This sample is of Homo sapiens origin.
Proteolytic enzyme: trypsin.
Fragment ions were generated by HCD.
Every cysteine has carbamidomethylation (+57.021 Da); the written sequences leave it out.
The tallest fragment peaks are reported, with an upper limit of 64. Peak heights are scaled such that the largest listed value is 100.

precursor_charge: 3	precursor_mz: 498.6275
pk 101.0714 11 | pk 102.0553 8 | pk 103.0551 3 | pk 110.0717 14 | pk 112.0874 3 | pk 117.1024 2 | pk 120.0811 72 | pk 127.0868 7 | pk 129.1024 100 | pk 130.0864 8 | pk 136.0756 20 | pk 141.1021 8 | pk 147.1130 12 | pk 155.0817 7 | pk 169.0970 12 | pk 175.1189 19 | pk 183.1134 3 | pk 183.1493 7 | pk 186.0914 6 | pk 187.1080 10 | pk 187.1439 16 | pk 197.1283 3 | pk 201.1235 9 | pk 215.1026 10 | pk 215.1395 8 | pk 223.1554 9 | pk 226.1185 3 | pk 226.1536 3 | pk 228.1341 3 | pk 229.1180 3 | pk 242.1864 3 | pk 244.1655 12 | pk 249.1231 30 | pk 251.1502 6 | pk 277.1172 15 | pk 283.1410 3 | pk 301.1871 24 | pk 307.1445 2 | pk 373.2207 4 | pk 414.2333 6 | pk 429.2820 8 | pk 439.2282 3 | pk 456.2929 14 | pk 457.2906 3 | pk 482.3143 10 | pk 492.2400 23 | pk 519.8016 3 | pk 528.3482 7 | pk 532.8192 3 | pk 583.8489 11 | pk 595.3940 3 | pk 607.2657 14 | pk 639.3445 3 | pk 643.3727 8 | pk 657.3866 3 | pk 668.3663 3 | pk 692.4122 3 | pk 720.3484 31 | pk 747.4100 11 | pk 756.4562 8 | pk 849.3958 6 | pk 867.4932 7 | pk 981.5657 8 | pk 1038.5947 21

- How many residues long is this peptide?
  A total of 14 residues.

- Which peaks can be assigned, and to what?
  129.1024 y1-18, 301.1871 y3, 1038.5947 y10, 147.1130 y1, 244.1655 y2, 583.8489 y11(2+), 101.0714 Q immonium, 187.1080 a2, 215.1026 b2, 429.2820 y4, 643.3727 y6, 981.5657 y9, 756.4562 y7, 130.0864 y1-17, 528.3482 y5, 867.4932 y8-17, 414.2333 internal DLKG, 519.8016 y10(2+), 283.1410 internal GPQ, 226.1536 y2-18

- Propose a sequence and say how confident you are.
  VDLKGPQIDVKGPK
Estimated confidence: confident, 98%
Runners-up: none